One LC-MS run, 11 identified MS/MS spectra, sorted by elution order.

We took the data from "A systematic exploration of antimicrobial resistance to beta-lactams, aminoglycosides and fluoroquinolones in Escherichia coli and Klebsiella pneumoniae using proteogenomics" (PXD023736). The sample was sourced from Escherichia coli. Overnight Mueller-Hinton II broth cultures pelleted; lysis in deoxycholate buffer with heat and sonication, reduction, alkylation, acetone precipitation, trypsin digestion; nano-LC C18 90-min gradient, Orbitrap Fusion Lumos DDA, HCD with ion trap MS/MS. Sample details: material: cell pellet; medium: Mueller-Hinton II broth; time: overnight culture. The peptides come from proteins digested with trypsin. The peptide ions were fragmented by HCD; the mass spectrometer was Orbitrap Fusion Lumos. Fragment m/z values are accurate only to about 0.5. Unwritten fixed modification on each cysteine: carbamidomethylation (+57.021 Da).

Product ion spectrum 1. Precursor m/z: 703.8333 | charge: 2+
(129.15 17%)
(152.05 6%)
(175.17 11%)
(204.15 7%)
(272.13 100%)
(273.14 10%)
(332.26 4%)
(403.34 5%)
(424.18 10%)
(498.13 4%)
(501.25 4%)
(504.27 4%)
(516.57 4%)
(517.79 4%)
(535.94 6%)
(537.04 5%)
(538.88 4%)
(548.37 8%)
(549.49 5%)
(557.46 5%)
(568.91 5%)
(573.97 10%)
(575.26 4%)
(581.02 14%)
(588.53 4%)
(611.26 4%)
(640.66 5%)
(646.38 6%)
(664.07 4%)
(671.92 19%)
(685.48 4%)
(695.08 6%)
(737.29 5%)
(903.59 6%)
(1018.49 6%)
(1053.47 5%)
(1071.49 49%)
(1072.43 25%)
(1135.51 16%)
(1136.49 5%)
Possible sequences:
1. MEKDAADNEAKGK, 90%
Modified residues: none | Molecular formula: C56H95N17O23S | Calculated monoisotopic mass: 1405.6507 Da | Mass error: +0.9 ppm | From protein: FKBP-type peptidyl-prolyl cis-trans isomerase FkpA (fkpA, P65765)
Marked peaks: 129.15 [y1-H2O], 573.97 [y11 2+], 204.15 [y2], 1018.49 [y10], 903.59 [y9], 695.08 [precursor-H2O 2+], 403.34 [y4], 332.26 [y3], 575.26 [b5], 504.27 [b4]

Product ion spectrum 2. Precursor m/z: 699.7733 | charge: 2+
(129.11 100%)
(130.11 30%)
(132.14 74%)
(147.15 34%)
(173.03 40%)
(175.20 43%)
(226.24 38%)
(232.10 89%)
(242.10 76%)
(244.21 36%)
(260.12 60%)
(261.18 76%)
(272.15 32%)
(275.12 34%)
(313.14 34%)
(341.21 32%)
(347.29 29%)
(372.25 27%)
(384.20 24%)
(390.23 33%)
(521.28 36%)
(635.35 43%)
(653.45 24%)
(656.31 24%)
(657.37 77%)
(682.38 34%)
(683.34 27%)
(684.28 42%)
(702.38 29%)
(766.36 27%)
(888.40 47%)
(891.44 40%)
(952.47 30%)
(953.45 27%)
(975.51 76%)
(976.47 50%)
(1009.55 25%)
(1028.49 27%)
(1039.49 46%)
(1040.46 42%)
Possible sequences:
1. NCDTSHYMENK, 99%
Modified residues: only the fixed ones | Molecular formula: C55H83N17O22S2 | Calculated monoisotopic mass: 1397.5340 Da | Mass error: -1.4 ppm | From protein: D-amino acid dehydrogenase (dadA, P0A6J7)
Marked peaks: 129.11 [y1-H2O], 261.18 [y2], 684.28 [y5], 521.28 [y4], 275.12 [b2], 147.15 [y1], 390.23 [y3], 372.25 [y3-H2O or b3-H2O], 1009.55 [y8]

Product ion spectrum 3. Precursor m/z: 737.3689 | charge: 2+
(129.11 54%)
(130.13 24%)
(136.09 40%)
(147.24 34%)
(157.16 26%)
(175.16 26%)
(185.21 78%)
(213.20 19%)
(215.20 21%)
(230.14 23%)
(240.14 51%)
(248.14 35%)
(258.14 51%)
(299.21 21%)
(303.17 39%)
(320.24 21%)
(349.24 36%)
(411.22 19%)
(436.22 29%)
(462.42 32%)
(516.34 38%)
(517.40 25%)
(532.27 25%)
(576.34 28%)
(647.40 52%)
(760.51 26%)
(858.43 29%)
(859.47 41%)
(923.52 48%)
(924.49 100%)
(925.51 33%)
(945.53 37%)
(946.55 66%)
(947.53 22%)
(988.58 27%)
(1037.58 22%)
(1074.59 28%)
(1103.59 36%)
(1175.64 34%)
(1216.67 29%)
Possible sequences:
1. EQLDNNLANISSR, 99%
Modified residues: none | Molecular formula: C59H100N20O24 | Calculated monoisotopic mass: 1472.7219 Da | Mass error: +0.9 ppm | From protein: CDP-diacylglycerol pyrophosphatase (cdh, Q8X7A5)
Marked peaks: 647.40 [y6], 240.14 [b2-H2O], 258.14 [b2], 1103.59 [y10], 349.24 [y3], 462.42 [y4], 1216.67 [y11], 576.34 [y5], 988.58 [y9], 157.16 [y1-H2O], 760.51 [y7], 175.16 [y1], 230.14 [a2]

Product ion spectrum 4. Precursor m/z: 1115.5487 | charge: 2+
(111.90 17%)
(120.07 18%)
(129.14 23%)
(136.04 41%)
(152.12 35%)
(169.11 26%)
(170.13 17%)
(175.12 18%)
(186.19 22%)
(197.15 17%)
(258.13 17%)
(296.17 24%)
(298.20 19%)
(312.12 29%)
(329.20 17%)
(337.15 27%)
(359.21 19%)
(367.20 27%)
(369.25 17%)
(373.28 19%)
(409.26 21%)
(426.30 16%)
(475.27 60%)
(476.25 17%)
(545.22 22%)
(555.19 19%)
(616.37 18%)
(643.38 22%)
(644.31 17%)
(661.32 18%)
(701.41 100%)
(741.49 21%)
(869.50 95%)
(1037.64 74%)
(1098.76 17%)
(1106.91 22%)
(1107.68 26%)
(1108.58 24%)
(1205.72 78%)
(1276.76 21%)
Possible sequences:
1. RHDEIFAAINAVSESDAQTR, 90%
Modified residues: none | Molecular formula: C93H148N30O34 | Calculated monoisotopic mass: 2229.0774 Da | Mass error: +2.4 ppm | From protein: Esterase YbfF (ybfF, P75736)
Marked peaks: 869.50 [b7], 1037.64 [y19 2+], 475.27 [y4], 129.14 [a1], 1106.91 [precursor-H2O 2+], 409.26 [b3], 120.07 [immonium F], 175.12 [y1], 476.25 [y4 iso1], 258.13 [y2-H2O]

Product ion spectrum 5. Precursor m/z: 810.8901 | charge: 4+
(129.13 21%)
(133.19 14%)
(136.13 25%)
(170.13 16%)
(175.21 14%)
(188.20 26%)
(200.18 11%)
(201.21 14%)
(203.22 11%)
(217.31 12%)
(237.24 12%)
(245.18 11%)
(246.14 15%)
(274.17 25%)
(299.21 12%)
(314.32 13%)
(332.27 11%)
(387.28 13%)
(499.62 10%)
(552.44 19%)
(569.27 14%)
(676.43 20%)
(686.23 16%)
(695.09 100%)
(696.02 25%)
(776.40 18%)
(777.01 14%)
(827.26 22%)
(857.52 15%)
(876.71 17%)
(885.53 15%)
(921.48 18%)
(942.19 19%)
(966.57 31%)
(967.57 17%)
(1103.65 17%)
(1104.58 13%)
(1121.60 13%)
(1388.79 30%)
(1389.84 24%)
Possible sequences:
1. AKAEQAGDNLSCIMVTYPSTHGVYEETIR, 90%
Modified residues: only the fixed ones | Molecular formula: C138H218N38O48S2 | Calculated monoisotopic mass: 3239.5227 Da | Mass error: +2.6 ppm | From protein: Glycine dehydrogenase (decarboxylating) (gcvP, Q8XD33)
Marked peaks: 695.09 [y12 2+], 966.57 [y8], 1388.79 [y12], 136.13 [immonium Y], 1389.84 [y12 iso1], 827.26 [y14 2+], 552.44 [y9 2+], 942.19 [y16 2+], 776.40 [y13 2+], 876.71 [y15 2+], 967.57 [y8 iso1], 1103.65 [y9], 857.52 [a9], 885.53 [b9], 175.21 [y1], 1104.58 [y9 iso1], 200.18 [b2]

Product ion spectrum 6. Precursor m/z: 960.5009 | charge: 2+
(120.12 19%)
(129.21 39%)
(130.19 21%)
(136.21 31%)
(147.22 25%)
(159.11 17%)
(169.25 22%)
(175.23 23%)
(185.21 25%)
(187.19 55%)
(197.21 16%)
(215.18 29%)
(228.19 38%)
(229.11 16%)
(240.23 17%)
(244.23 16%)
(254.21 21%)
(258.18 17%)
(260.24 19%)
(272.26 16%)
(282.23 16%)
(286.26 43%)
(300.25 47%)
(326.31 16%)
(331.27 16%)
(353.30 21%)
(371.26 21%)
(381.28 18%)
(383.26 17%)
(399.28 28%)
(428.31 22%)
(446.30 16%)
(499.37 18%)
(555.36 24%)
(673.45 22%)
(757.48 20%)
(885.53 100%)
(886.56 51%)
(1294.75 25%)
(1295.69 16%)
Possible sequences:
1. EGIVQVFFDPDRADALK, 99%
Modified residues: none | Molecular formula: C87H134N22O27 | Calculated monoisotopic mass: 1918.9789 Da | Mass error: +4.4 ppm | From protein: Aspartate--tRNA ligase (aspS, Q8XCI7)
Marked peaks: 885.53 [y8], 187.19 [b2], 886.56 [y8 iso1], 300.25 [b3], 129.21 [y1-H2O], 399.28 [b4], 147.22 [y1], 1294.75 [y11], 428.31 [y4-H2O], 673.45 [y6], 169.25 [b2-H2O], 371.26 [a4], 260.24 [y2], 120.12 [immonium F], 381.28 [b4-H2O], 499.37 [a5 or y5-H2O], 159.11 [a2], 282.23 [b3-H2O], 331.27 [y3], 272.26 [a3], 1295.69 [y11 iso1], 446.30 [y4]

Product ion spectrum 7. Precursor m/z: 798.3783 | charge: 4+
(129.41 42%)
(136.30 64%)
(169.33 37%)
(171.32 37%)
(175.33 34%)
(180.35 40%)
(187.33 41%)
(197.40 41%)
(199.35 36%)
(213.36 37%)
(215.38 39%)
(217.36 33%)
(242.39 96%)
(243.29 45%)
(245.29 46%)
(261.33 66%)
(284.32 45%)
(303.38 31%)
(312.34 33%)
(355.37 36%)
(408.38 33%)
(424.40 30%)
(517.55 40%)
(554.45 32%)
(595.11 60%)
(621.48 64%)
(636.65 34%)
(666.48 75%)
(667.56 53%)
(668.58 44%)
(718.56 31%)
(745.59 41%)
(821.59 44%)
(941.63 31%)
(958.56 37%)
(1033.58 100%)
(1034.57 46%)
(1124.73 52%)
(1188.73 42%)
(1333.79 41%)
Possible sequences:
1. ITEAGLAYAHPFPLSCVQSDPDAEPYWR, 90%
Modified residues: only the fixed ones | Molecular formula: C145H208N36O44S | Calculated monoisotopic mass: 3189.4866 Da | Mass error: -0.8 ppm | From protein: Glucose-1-phosphate adenylyltransferase (glgC, P0A6V3)
Marked peaks: 1033.58 [y8], 136.30 [immonium Y], 621.48 [y4], 1124.73 [b11], 1034.57 [y8 iso1], 821.59 [y6], 187.33 [a2], 517.55 [y8 2+], 215.38 [b2], 636.65 [b12 2+], 175.33 [y1]

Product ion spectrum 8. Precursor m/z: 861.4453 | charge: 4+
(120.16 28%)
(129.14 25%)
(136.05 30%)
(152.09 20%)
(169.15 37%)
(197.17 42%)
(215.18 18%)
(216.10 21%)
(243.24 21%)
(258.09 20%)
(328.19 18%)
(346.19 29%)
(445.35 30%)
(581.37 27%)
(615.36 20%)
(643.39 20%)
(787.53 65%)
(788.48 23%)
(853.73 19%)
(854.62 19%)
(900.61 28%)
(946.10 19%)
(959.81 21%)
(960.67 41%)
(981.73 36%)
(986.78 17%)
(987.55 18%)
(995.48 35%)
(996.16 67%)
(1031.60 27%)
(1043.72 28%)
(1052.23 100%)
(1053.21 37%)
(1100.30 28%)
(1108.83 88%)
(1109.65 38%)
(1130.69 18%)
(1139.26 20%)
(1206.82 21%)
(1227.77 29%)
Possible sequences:
1. QFREQMSAAGFTLAGADHAIIPVMLGDAVVAQK, 90%
Modified residues: none | Molecular formula: C152H244N42O45S2 | Calculated monoisotopic mass: 3441.7537 Da | Mass error: -0.5 ppm | From protein: 2-amino-3-ketobutyrate coenzyme A ligase (kbl, P0AB78)
Marked peaks: 1052.23 [b20 2+], 1108.83 [b21 2+], 787.53 [y8], 995.48 [b19 2+], 445.35 [y4], 1227.77 [y12], 346.19 [y3], 900.61 [y9], 120.16 [immonium F], 1031.60 [y10], 129.14 [y1-H2O], 788.48 [y8 iso1], 1206.82 [b23 2+], 615.36 [y6], 1130.69 [y11], 328.19 [y3-H2O], 986.78 [b19-H2O 2+]

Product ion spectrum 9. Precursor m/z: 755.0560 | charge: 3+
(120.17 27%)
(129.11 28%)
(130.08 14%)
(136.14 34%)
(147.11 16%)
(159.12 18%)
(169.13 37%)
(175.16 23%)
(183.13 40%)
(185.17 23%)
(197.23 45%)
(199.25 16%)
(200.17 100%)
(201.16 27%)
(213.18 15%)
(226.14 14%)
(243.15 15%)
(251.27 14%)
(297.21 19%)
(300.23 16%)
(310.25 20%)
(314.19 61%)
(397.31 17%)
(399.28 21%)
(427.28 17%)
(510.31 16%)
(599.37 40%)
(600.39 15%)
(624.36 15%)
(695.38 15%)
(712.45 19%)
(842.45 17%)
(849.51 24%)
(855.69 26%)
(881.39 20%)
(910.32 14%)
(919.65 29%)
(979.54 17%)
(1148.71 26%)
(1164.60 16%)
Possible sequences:
1. AQNIPVLSYLANHFASMTGTK, 90%
Modified residues: none | Molecular formula: C101H159N27O30S | Calculated monoisotopic mass: 2262.1467 Da | Mass error: -0.2 ppm | From protein: Threonine/serine transporter TdcC (tdcC, P0AAD9)
Marked peaks: 200.17 [b2], 314.19 [b3], 183.13 [b2-NH3], 136.14 [immonium Y], 129.11 [y1-H2O], 120.17 [immonium F], 399.28 [a4], 297.21 [b3-NH3], 427.28 [b4], 979.54 [y9], 842.45 [y8], 147.11 [y1], 1164.60 [y11], 510.31 [y14 3+], 624.36 [y6], 695.38 [y7]

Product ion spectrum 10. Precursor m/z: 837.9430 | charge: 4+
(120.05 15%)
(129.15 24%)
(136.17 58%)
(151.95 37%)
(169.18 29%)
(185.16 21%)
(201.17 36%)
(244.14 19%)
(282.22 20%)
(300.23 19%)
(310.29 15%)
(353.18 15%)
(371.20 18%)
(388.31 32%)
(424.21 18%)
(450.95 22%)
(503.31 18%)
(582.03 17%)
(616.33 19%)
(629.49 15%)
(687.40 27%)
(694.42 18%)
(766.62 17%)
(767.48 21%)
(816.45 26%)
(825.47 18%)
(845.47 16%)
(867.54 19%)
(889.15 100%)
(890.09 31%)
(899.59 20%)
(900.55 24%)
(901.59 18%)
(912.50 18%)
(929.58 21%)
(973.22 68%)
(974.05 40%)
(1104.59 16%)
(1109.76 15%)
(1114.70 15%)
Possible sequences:
1. EAVAATGATASVIYVPAPFCKDSILEAIDAGIK, 90%
Modified residues: only the fixed ones | Molecular formula: C150H242N36O48S | Calculated monoisotopic mass: 3347.7323 Da | Mass error: +3.2 ppm | From protein: Succinate--CoA ligase [ADP-forming] subunit alpha (sucD, P0AGF1)
Marked peaks: 889.15 [y16 2+], 973.22 [y18 2+], 136.17 [immonium Y], 201.17 [b2], 388.31 [y4], 687.40 [y7], 816.45 [y8], 129.15 [y1-H2O], 929.58 [y9], 282.22 [b3-H2O], 300.23 [b3 or y3-NH3], 616.33 [y6], 912.50 [b11-H2O or y9-NH3], 371.20 [b4], 424.21 [b5-H2O], 503.31 [y5], 825.47 [b10-H2O], 353.18 [b4-H2O], 120.05 [immonium F]

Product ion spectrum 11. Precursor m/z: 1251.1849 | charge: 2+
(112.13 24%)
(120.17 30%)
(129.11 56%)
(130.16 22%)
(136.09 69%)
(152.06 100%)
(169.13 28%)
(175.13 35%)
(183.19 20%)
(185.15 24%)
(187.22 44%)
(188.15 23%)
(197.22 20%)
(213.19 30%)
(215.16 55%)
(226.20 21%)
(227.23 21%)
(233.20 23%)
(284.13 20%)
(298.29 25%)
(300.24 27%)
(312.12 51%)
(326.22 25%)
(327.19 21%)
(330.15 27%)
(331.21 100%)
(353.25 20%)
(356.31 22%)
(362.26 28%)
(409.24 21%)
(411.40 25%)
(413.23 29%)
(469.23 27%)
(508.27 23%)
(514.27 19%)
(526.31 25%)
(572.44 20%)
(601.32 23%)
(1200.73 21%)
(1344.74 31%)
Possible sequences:
1. TIFIGGGTPSLLSGPAMQTLLDGVR, 90%
Modified residues: none | Molecular formula: C111H185N29O34S | Calculated monoisotopic mass: 2500.3359 Da | Mass error: +7.7 ppm | From protein: Heme chaperone HemW (hemW, P52062)
Marked peaks: 331.21 [y3], 215.16 [b2], 187.22 [a2], 175.13 [y1], 1344.74 [y13], 120.17 [immonium F], 362.26 [b3], 1200.73 [y11], 197.22 [b2-H2O], 514.27 [b5-H2O]